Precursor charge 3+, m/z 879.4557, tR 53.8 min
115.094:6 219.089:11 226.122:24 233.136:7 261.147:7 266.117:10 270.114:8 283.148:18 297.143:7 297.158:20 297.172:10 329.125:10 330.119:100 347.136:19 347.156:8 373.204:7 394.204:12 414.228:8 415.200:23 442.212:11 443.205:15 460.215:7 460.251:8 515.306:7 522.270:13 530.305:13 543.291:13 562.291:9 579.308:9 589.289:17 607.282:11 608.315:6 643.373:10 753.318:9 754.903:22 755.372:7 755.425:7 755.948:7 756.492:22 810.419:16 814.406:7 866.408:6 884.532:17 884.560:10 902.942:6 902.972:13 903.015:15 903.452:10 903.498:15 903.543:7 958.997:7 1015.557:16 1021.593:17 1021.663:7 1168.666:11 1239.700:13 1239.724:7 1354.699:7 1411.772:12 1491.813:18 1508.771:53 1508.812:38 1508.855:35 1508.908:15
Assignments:
| m/z | ion |
|---|---|
| 530.305 | y5 |
| 643.373 | y6 |
| 756.492 | y7 |
| 884.532 | y8 |
| 1021.593 | y9 |
| 1168.666 | y10 |
| 1239.700 | y11 |
| 1354.699 | y12 |
| 1411.772 | y13 |
| 1508.812 | y14 |
| 754.903 | y14++ |
| 902.972 | y17++ |
| 1015.557 | y19++ |
| 347.136 | b3 |
| 460.215 | b4 |
| 607.282 | b5 |
| 1491.813 | y14-NH3 |
| 810.419 | y15-NH3++ |
| 329.125 | b3-H2O |
| 330.119 | b3-NH3 |
| 442.212 | b4-H2O |
| 443.205 | b4-NH3 |
| 543.291 | b5-CH4SO |
| 589.289 | b5-H2O |
| 814.406 | b7-H2O |
| 226.122 | int PQ |
| 270.114 | int PGD |
| 297.158 | int QPA |
| 394.204 | int PQPA |
| 522.270 | int PQPAQ |
Best hit: QAM(ox)LFPQPAQPGDAFHQILNGLAR
Confidence: very high, 99%
Elemental formula: C118H182N34O33S
Monoisotopic mass: 2635.3329 Da
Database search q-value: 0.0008
Measured neutral mass: 2635.345 Da
Order not shown by the fragments: Q1-M3, P6-Q7, P8-Q10, N20-R24

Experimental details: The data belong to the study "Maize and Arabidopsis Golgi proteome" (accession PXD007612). Organisms in this study: Arabidopsis thaliana and Zea mays. Digest: trypsin. Acquisition instrument: TripleTOF 5600.